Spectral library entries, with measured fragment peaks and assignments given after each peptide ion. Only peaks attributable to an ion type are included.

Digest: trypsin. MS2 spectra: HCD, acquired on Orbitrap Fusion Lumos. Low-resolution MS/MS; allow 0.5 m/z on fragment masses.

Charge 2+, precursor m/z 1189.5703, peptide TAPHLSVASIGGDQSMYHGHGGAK
407.2   229 b(4)
469.3   192 y(5)
492.3   117 a(5)
520.4   265 b(5)
526.3   154 y(6)
589.4   108 b(6)-H2O
607.4   131 b(6)
663.3   142 y(7)
688.4   113 b(7)-H2O
706.5   157 b(7)
777.5   176 b(8)
826.5   135 y(8)
846.5   104 b(9)-H2O
959.6   119 b(10)-H2O
1044.5   138 y(10)
1091.5   409 b(12)
1092.5   244 b(12) iso1
1094.7   156 y(22)-H2O^2
1103.5   369 y(22)^2
1116.8   312 b(23)^2
1154.6   103 y(11)-H2O
1155.6   196 y(11)-NH3
1172.6   999 y(11)
1173.6   296 y(11) iso1
1180.8   332 precursor-H2O^2
1206.7   169 b(13)
1344.6   142 y(13)
1401.6   517 y(14)
1402.6   370 y(14) iso1
1514.7   167 y(15)
1601.8   322 y(16)
1602.8   235 y(16) iso1
1672.8   395 y(17)
1673.8   260 y(17) iso1
1771.9   118 y(18)
1772.9   112 y(18) iso1
1858.9   431 y(19)
1860.0   347 y(19) iso1
Reliability: firm, 99%